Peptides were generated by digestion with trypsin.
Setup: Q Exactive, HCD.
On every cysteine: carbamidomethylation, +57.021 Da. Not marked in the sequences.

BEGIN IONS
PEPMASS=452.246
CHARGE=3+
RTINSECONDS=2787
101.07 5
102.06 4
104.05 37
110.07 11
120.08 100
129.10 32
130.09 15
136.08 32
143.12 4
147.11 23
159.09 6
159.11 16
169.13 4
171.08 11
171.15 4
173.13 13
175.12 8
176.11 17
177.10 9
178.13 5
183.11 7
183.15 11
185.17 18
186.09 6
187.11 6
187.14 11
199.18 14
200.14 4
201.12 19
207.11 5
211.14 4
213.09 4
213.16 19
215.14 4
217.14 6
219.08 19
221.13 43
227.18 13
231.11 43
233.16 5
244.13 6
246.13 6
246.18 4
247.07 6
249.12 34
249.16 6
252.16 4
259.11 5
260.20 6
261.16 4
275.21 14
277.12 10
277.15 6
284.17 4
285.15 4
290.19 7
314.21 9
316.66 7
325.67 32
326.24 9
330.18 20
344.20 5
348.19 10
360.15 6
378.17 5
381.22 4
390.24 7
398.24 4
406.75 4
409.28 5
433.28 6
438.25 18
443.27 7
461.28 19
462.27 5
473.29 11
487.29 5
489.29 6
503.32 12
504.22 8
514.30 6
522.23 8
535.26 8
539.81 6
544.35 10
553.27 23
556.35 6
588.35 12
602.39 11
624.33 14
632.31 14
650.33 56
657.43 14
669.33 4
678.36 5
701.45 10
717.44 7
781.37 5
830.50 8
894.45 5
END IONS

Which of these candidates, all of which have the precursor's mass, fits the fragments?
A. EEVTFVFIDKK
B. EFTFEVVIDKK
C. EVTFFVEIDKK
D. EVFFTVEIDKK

Option B, EFTFEVVIDKK. Matched b and y ions per candidate: 5 for A, 12 for B, 5 for C and 5 for D.

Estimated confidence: near certain
Peak identities:
ion	m/z
a1+	102.06
imm(F)	120.08
y1-H2O+	129.10
y1-NH3+	130.09
y1+	147.11
y3-NH3++	187.11
a2+	249.12
y4++	252.16
b2-H2O+	259.11
y2+	275.21
b2+	277.12
b3-H2O+	360.15
b3+	378.17
y3+	390.24
y7-H2O++	406.75
y8++	489.29
y4+	503.32
y9++	539.81
y5+	602.39
y6+	701.45
y7+	830.50